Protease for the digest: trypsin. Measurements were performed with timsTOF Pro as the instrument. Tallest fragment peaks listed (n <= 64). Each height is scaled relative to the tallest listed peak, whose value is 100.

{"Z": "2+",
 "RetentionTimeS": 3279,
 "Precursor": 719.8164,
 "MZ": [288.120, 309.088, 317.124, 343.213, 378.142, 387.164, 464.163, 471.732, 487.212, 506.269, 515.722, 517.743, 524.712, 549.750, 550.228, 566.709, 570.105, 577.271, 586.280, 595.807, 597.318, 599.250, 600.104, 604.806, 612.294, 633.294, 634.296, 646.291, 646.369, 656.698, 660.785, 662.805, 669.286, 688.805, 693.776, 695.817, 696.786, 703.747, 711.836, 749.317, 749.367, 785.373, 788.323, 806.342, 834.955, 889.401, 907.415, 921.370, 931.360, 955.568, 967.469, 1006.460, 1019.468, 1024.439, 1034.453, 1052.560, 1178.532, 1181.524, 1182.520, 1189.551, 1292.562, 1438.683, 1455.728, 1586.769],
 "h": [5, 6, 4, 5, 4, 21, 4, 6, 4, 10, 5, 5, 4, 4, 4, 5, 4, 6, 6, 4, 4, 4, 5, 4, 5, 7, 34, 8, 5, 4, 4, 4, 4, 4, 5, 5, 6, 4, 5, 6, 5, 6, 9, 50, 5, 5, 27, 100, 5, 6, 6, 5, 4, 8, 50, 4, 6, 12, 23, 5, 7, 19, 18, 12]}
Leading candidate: EQFLDGDGWESR, firm, 99%
Modified residues: none
Chemical formula: C62H87N17O23
Monoisotopic mass: 1437.6161 Da
Cleavages seen: 7 of 11
Source protein: Calreticulin (calr3a, A0A8C9X123)
Order not shown by the fragments: E1-Q2, W9-R12
Explained peaks: 577.271 y4+ | 634.296 y5+ +G | 749.317 y6+ +D | 806.342 y7+ +G | 921.370 y8+ +D | 1034.453 y9+ +L | 1181.524 y10+ +F | 633.294 b5+ | 1292.562 y11-NH3+ | 646.291 y11-H2O++ | 387.164 b3-H2O+